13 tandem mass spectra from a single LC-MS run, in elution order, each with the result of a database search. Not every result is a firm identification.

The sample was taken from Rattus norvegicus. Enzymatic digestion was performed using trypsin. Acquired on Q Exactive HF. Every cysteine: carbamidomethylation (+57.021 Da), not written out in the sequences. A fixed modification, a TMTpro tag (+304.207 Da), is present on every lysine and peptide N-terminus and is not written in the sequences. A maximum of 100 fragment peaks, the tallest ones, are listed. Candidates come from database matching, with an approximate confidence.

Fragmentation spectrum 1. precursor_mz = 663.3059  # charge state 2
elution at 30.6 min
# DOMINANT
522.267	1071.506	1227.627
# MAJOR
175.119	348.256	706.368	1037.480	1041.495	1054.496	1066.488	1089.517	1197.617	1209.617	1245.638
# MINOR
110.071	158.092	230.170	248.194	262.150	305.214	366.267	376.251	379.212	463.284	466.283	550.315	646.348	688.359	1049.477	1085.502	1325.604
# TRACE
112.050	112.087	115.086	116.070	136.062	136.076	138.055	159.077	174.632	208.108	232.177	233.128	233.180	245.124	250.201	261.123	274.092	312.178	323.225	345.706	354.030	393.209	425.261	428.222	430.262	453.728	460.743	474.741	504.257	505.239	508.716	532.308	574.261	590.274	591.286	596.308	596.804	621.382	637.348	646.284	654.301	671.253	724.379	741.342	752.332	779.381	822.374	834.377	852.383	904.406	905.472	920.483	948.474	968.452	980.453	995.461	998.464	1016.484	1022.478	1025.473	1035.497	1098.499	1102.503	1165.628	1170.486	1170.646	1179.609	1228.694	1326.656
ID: ASSSS(ph)PYSR
Probability correct: 99%
Calculated mass: 1324.5985 Da | Neutral mass: 1324.597 Da
Peak labels:
112.087  immonium R-17
136.076  immonium Y
158.092  y1-17
175.119  y1
245.124  y2-17
262.150  y2
305.214  tag ion
348.256  a1
376.251  b1
463.284  b2
504.257  y4-18
505.239  y4-17
522.267  y4
532.308  b3-18
550.315  b3
591.286  y5-98
637.348  b4
654.301  precursor-18^2
671.253  y5-18
706.368  b5-98
852.383  y8-98
1325.604  precursor

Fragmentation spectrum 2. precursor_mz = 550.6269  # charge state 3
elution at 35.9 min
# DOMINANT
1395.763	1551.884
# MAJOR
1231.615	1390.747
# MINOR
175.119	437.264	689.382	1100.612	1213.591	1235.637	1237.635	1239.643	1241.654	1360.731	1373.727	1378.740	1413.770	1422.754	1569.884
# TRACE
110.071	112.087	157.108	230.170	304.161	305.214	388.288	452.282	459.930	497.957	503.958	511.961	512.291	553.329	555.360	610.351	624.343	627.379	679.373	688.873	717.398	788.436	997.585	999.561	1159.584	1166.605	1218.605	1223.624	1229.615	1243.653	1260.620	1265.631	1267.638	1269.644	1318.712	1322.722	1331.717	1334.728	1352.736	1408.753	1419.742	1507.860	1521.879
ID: FTGS(ph)HKER
Probability correct: 90%
Calculated mass: 1648.8584 Da | Neutral mass: 1648.859 Da
Peak labels:
110.071  immonium H
112.087  immonium R-17
157.108  y1-18
175.119  y1
304.161  y2
305.214  tag ion
437.264  y4^2
452.282  b1
553.329  b2
610.351  b3
679.373  b4-98
999.561  y6-98
1100.612  y7-98

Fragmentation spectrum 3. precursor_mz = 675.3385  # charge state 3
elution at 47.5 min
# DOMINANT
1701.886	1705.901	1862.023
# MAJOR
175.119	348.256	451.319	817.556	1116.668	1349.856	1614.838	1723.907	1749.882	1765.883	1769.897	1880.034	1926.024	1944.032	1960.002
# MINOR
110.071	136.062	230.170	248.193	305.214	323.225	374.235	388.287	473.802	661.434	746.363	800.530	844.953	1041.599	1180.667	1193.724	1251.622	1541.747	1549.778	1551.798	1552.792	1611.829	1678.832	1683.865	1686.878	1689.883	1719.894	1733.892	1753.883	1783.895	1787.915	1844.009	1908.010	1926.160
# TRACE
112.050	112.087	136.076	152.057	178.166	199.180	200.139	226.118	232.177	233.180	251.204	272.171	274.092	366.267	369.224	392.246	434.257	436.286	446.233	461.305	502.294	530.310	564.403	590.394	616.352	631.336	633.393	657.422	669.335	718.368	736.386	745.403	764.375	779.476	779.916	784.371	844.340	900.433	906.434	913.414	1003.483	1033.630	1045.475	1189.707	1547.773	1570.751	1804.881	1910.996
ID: S(ph)QEDM(ox)SEPLKR
Probability correct: 90%
Calculated mass: 2022.9943 Da | Neutral mass: 2022.994 Da
Peak labels:
112.087  immonium R-17
175.119  y1
305.214  tag ion
473.802  y5^2
502.294  b2-98
590.394  y2-17
631.336  b3-98
669.335  precursor-18^3
746.363  b4-98
800.530  y4-17
817.556  y4
844.340  b4
1033.630  y6
1116.668  y7-64
1180.667  y7
1552.792  y10

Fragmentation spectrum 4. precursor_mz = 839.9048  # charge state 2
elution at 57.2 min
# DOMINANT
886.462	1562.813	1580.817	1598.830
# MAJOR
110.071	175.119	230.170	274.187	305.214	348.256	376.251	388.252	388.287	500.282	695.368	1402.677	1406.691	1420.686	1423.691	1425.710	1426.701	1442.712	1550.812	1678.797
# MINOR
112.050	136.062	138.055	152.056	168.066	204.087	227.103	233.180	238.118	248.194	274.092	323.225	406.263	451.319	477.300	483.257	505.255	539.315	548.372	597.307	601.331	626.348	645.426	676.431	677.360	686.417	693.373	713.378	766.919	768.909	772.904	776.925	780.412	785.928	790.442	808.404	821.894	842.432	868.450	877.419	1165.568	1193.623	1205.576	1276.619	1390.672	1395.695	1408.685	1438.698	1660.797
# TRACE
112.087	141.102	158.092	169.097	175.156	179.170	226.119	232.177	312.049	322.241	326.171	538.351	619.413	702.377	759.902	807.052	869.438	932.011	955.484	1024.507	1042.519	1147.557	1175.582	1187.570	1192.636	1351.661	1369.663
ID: AYSS(ph)PSTTPEVR
Probability correct: 99%
Calculated mass: 1677.7936 Da | Neutral mass: 1677.795 Da
Peak labels:
112.087  immonium R-17
158.092  y1-17
175.119  y1
274.187  y2
305.214  tag ion
326.171  internal PEV
348.256  a1
376.251  b1
483.257  y4-17
500.282  y4
539.315  b2
601.331  y5
626.348  b3
695.368  b4-98
702.377  y6
868.450  y8-18
869.438  y8-17
886.462  y8
955.484  y9-98
1042.519  y10-98
1205.576  y11-98
1678.797  precursor

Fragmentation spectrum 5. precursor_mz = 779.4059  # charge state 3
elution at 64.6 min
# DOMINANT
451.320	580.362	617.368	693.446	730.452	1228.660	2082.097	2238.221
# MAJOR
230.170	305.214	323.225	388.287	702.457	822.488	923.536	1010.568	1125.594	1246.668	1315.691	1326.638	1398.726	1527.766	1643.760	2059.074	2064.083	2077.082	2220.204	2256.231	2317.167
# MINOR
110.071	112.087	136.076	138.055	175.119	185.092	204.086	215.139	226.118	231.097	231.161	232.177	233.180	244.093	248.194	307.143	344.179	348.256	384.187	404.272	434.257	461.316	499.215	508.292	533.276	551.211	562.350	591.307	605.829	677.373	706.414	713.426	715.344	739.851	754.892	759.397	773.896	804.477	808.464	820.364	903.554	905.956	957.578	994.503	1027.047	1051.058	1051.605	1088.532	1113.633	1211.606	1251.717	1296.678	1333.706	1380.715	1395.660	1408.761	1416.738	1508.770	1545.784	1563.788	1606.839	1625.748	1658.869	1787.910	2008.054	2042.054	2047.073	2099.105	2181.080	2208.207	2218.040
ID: RSS(ph)LPSAQDSTEIEK
Probability correct: 75%
Other possibilities: RS(ph)SLPSAQDSTEIEK - 25%
The fragments leave the site open.
Neutral mass: 2335.196 Da
Peak labels under the best match:
112.087  immonium R-17
185.092  internal PS
231.097  internal TE
231.161  b1^2
244.093  internal QD
305.214  tag ion
344.179  internal TEI
384.187  internal PSAQ
451.320  y1
461.316  b1
499.215  internal PSAQD
533.276  b7-18^2
562.350  y2-18
580.362  y2
617.368  b3-98
693.446  y3
715.344  b3
730.452  b4-98
754.892  y11^2
804.477  y4-18
822.488  y4
923.536  y5
994.503  b6-18
1010.568  y6
1113.633  b8-98
1125.594  y7
1211.606  b8
1228.660  b9-98
1315.691  b10-98
1326.638  b9
1395.660  b10-18
1416.738  b11-98
1508.770  y11
1545.784  b12-98
1625.748  b12-18
1643.760  b12
1658.869  b13-98
1787.910  b14-98

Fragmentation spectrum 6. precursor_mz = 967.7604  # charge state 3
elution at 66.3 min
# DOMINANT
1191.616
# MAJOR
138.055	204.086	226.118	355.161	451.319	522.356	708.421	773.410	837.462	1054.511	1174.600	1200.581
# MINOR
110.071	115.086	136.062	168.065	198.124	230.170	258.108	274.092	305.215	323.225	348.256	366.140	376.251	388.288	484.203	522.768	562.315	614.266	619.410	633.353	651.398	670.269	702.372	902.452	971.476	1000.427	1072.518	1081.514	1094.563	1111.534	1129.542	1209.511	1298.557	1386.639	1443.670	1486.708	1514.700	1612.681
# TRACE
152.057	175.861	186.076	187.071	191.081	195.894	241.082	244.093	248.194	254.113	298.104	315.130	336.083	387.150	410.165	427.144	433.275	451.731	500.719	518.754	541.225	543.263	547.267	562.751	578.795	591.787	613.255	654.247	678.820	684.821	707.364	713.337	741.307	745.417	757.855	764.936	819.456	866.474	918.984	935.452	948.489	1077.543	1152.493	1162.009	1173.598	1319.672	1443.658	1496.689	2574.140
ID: AGEAS(ph)AEST(ph)GAADGAPQEEGEAK
Probability correct: 50%
Other possibilities: AGEAS(ph)AES(ph)TGAADGAPQEEGEAK - 45%
The fragments leave the site open.
Neutral mass: 2900.259 Da
Peak labels under the best match:
187.071  internal GE
198.124  internal PQ-28
226.118  internal PQ
244.093  internal ADG
258.108  internal QE
305.215  tag ion
315.130  internal GAAD
348.256  a1
355.161  internal PQE
376.251  b1
387.150  internal QEE
433.275  b2
451.319  y1
484.203  internal PQEE
522.356  y2
541.225  internal PQEEG
562.315  b3
633.353  b4
651.398  y3
670.269  internal PQEEGE
702.372  b5-98
708.421  y4
773.410  b6-98
819.456  y5-18
837.462  y5
902.452  b7-98
948.489  y6-18
1000.427  b7
1077.543  y7-17
1094.563  y7
1173.598  y8-18
1174.600  y8-17
1191.616  y8
1298.557  b11-98
1319.672  y10
1612.681  b15-98

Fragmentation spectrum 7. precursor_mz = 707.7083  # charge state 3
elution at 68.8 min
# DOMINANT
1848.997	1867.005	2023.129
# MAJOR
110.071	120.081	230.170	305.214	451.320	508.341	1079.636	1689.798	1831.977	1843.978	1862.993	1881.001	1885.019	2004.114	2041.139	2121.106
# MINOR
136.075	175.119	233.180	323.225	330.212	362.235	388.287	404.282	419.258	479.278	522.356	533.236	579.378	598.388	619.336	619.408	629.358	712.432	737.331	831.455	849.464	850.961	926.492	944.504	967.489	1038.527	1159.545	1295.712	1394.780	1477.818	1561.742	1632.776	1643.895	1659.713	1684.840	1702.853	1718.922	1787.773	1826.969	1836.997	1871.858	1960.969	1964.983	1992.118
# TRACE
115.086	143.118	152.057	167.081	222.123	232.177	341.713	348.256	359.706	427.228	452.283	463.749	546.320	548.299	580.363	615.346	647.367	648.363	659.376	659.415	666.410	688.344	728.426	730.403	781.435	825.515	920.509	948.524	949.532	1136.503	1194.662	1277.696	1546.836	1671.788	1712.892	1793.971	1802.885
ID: GPST(ph)VTDLEETKR
Probability correct: 80%
Other possibilities: GPSTVT(ph)DLEETKR - 15%
The fragments leave the site open.
Neutral mass: 2120.103 Da
Peak labels under the best match:
175.119  y1
305.214  tag ion
362.235  b1
419.258  y4^2
546.320  b3
629.358  b4-98
648.363  y8^2
728.426  b5-98
831.455  y12-98^2
944.504  b7-98
949.532  y5-17
1079.636  y6
1194.662  y7
1277.696  y8-18
1295.712  y8
1394.780  y9
1477.818  y10-98
2121.106  precursor

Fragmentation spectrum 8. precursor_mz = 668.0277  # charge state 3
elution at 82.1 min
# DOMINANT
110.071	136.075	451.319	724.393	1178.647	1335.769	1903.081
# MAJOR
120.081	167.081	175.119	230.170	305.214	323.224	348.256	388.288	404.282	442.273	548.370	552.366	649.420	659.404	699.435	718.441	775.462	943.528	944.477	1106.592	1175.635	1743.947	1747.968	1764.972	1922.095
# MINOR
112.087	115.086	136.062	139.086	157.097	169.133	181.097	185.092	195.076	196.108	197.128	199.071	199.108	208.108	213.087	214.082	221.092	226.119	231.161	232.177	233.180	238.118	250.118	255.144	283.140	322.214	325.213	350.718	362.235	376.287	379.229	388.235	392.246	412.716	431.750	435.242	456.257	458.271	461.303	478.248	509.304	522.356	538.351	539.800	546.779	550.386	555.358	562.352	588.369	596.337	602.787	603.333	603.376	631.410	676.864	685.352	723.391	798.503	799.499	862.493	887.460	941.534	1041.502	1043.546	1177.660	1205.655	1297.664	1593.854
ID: RLS(ph)GNEYVFTK
Probability correct: 99%
Calculated mass: 2001.0582 Da | Neutral mass: 2001.061 Da
Peak labels:
112.087  immonium R-17
120.081  immonium F
136.075  immonium Y
231.161  b1^2
305.214  tag ion
322.214  b3-98^2
451.319  y1
552.366  y2
602.787  b7^2
603.333  b8-98^2
676.864  b9-98^2
699.435  y3
723.391  b3-18
798.503  y4
943.528  b6-98
1041.502  b6
1106.592  b7-98
1205.655  b8-98

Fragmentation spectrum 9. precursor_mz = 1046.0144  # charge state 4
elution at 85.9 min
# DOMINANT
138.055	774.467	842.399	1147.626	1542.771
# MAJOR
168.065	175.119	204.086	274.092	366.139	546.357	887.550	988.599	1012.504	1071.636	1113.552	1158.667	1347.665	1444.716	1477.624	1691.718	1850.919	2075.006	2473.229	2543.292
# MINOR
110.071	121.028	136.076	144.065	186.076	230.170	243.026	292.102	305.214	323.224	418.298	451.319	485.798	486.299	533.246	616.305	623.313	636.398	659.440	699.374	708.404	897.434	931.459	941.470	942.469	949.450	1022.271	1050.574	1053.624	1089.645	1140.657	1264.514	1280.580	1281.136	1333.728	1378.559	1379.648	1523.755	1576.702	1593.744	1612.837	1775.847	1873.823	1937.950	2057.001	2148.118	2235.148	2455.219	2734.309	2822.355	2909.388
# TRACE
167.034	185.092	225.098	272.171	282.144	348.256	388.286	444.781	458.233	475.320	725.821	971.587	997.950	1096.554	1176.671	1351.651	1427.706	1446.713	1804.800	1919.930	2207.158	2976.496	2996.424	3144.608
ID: IGALDLTTSSSSSSPTTVHS(ph)PAASPPPHTAVPESAPADR
Probability correct: 25%
Other possibilities: IGALDLTTSSSSSS(ph)PTTVHSPAASPPPHTAVPESAPADR - 20%; IGALDLTTSSSSSSPTTVHSPAAS(ph)PPPHTAVPESAPADR - 20%; IGALDLTTSSS(ph)SSSPTTVHSPAASPPPHTAVPESAPADR - 10%; another sequence or form - 25%
The fragments leave the site open.
Neutral mass: 4180.028 Da
Peak labels under the best match:
110.071  immonium H
175.119  y1
282.144  internal SPP
305.214  tag ion
418.298  b1
458.233  y4
475.320  b2
546.357  b3
616.305  y6
623.313  y19^3
659.440  b4
774.467  b5
842.399  y8
887.550  b6
941.470  y9
988.599  b7
1012.504  y10
1071.636  b8-18
1089.645  b8
1113.552  y11
1158.667  b9-18
1176.671  b9
1347.665  y13
1444.716  y14
1523.755  y15-18

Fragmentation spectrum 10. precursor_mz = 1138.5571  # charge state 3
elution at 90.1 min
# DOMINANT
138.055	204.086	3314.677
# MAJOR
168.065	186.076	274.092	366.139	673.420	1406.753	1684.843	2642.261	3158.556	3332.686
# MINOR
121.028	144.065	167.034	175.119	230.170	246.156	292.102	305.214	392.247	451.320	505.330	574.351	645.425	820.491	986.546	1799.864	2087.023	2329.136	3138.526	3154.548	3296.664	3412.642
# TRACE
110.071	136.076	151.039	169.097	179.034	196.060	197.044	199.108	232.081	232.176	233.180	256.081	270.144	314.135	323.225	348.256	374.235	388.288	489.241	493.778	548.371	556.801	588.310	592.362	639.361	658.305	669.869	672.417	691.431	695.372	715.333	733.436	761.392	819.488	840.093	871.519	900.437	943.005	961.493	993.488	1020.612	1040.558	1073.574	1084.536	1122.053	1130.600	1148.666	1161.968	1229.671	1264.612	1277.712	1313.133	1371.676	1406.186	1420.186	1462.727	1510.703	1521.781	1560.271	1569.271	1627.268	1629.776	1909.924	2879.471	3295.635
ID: SLSVPT(ph)DSGVTSVDYDEEQKVNEAR
Probability correct: 95%
Calculated mass: 3412.6532 Da | Neutral mass: 3412.649 Da
Peak labels:
136.076  immonium Y
175.119  y1
246.156  y2
305.214  tag ion
392.247  b1
489.241  y4
505.330  b2
574.351  b3-18
588.310  y5
592.362  b3
639.361  y8^2
673.420  b4-18
691.431  b4
695.372  y9-17^2
761.392  y10^2
871.519  b6-98
900.437  y12^2
986.546  b7-98
993.488  y14^2
1020.612  y6
1073.574  b8-98
1122.053  y17^2
1130.600  b9-98
1148.666  y7
1229.671  b10-98
1264.612  y20-98^2
1277.712  y8
1313.133  y21-98^2
1406.186  y23-98^2
1406.753  y9
1462.727  y24-98^2
1521.781  y10
1684.843  y11
1799.864  y12
1909.924  b16-98
2087.023  y15

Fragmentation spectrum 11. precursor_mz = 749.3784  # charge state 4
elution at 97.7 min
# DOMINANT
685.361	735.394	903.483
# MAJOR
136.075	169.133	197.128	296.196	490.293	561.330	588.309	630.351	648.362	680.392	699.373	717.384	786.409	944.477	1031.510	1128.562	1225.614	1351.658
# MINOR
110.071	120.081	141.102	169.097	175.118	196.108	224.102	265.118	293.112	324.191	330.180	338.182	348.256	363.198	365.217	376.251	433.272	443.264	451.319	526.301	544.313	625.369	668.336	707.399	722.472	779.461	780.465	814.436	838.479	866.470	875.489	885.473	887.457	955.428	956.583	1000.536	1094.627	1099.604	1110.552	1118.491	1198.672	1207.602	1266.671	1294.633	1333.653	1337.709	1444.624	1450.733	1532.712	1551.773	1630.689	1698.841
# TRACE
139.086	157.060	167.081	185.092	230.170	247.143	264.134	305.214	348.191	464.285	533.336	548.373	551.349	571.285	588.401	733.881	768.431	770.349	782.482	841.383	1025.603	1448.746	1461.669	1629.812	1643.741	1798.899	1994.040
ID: AGGASSPAPVVFTVGS(ph)PPSGTTPPQSTR
Probability correct: 99%
Calculated mass: 2993.4820 Da | Neutral mass: 2993.484 Da
Peak labels:
120.081  immonium F
141.102  internal PA-28
167.081  internal SP-18
169.097  internal PA
169.133  internal PV-28
175.118  y1
185.092  internal SP
197.128  internal PV
247.143  internal VF
296.196  internal PVV
305.214  tag ion
330.180  internal VFT-18
348.191  internal VFT
348.256  a1
363.198  y3
365.217  internal PAPV
376.251  b1
433.272  b2
443.264  internal PVVF
464.285  internal PAPVV
490.293  b3
533.336  a4
544.313  internal PVVFT
561.330  b4
571.285  y5-17
588.309  y5
630.351  b5-18
648.362  b5
668.336  y6-17
685.361  y6
707.399  a6
717.384  b6-18
735.394  b6
786.409  y7
814.436  b7-18
875.489  a8
885.473  b8-18
887.457  y8
903.483  b8
944.477  y9
1000.536  b9
1031.510  y10
1099.604  b10
1110.552  y11-18
1128.562  y11
1198.672  b11
1207.602  y12-18
1225.614  y12
1294.633  y13-98
1351.658  y14-98
1450.733  y15-98
1551.773  y16-98
1698.841  y17-98
1994.040  y20-98

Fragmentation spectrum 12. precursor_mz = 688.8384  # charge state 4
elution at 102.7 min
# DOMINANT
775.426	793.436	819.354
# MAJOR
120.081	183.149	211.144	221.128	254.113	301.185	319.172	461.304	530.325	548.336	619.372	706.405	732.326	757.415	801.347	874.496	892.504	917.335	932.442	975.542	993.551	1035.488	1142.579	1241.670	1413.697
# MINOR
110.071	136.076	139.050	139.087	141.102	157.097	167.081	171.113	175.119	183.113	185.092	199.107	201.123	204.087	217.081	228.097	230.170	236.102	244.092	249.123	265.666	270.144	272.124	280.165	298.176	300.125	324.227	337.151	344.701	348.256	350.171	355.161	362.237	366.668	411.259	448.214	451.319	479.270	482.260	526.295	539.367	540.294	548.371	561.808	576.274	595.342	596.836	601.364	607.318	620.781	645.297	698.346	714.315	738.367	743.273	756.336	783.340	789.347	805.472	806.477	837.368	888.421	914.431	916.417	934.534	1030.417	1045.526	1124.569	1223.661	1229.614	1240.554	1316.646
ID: GVSASSVTFTPSSPLLSSS(ph)QEGSR
Probability correct: 99%
Calculated mass: 2751.3289 Da | Neutral mass: 2751.324 Da
Peak labels:
120.081  immonium F
157.097  internal PS-28
167.081  internal PS-18
171.113  internal TP-28
175.119  y1
183.113  internal VT-18
183.149  internal PL-28
185.092  internal PS
199.107  internal TP
201.123  internal VT
211.144  internal PL
221.128  internal TF-28
249.123  internal TF
254.113  internal PSS-18
272.124  internal PSS
280.165  internal SPL-18
298.176  internal SPL
319.172  y3
324.227  internal PLL
350.171  internal TFT
362.237  b1
366.668  y7-98^2
411.259  internal SPLL
448.214  y4
461.304  b2
482.260  internal PSSPL
530.325  b3-18
548.336  b3
576.274  y5
595.342  internal PSSPLL
601.364  b4-18
619.372  b4
620.781  y11^2
645.297  y6-98
706.405  b5
732.326  y7-98
743.273  y6
756.336  y14^2
775.426  b6-18
793.436  b6
819.354  y8-98
874.496  b7-18
892.504  b7
917.335  y8
932.442  y9-98
975.542  b8-18
993.551  b8
1030.417  y9
1045.526  y10-98
1142.579  y11-98
1223.661  b10-18
1229.614  y12-98
1240.554  y11
1241.670  b10
1316.646  y13-98
1413.697  y14-98

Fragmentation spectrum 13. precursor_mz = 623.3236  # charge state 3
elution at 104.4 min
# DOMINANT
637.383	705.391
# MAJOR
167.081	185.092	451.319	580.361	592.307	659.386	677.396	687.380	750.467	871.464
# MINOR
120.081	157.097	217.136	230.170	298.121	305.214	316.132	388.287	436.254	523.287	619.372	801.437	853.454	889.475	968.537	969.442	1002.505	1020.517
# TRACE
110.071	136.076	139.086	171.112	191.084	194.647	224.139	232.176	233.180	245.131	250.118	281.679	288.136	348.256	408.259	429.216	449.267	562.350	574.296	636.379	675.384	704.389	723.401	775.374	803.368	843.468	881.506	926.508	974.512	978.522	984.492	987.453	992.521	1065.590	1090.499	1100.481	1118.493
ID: MSS(ph)IPSMIGEK
Probability correct: 98%
Calculated mass: 1866.9482 Da | Neutral mass: 1866.949 Da
Peak labels:
157.097  internal PS-28
167.081  internal PS-18
171.112  internal IG
185.092  internal PS
217.136  internal MI-28
245.131  internal MI
281.679  y2-18^2
298.121  internal PSM-18
305.214  tag ion
316.132  internal PSM
408.259  a1
429.216  internal IPSM
436.254  b1
451.319  y1
523.287  b2
562.350  y2-18
580.361  y2
592.307  b3-98
619.372  y3-18
637.383  y3
705.391  b4-98
750.467  y4
775.374  a4
803.368  b4
881.506  y5
889.475  b6-98
968.537  y6
969.442  b6-18
987.453  b6
1020.517  b7-98
1065.590  y7
1090.499  a7
1100.481  b7-18
1118.493  b7